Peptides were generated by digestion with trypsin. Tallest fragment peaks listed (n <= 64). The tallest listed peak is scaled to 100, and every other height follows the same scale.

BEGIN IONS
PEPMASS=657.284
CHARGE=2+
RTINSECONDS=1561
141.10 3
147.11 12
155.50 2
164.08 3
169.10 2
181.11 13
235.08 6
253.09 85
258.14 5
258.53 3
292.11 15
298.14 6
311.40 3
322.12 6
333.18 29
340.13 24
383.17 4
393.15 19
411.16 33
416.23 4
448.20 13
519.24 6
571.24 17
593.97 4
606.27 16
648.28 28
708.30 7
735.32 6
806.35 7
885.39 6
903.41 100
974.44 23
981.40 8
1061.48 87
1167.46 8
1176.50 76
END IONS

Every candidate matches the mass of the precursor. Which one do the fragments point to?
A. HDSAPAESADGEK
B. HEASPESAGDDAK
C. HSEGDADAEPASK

A = HDSAPAESADGEK. b and y ion matches: 17 for A, 6 for B and 5 for C.

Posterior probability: 99%
Assigned peaks: 141.10 -> int AP-CO, 147.11 -> y(1), 169.10 -> int AP, 235.08 -> b(2)-H2O, 253.09 -> b(2), 258.14 -> y(2)-H2O, 298.14 -> int PAE, 322.12 -> b(3)-H2O, 333.18 -> y(3), 340.13 -> b(3), 383.17 -> a(4), 393.15 -> b(4)-H2O, 411.16 -> b(4), 448.20 -> y(4), 519.24 -> y(5), 571.24 -> int PAESAD, 606.27 -> y(6), 648.28 -> precursor-H2O^2, 708.30 -> b(7), 735.32 -> y(7), 806.35 -> y(8), 885.39 -> y(9)-H2O, 903.41 -> y(9), 974.44 -> y(10), 981.40 -> b(10), 1061.48 -> y(11), 1167.46 -> b(12), 1176.50 -> y(12)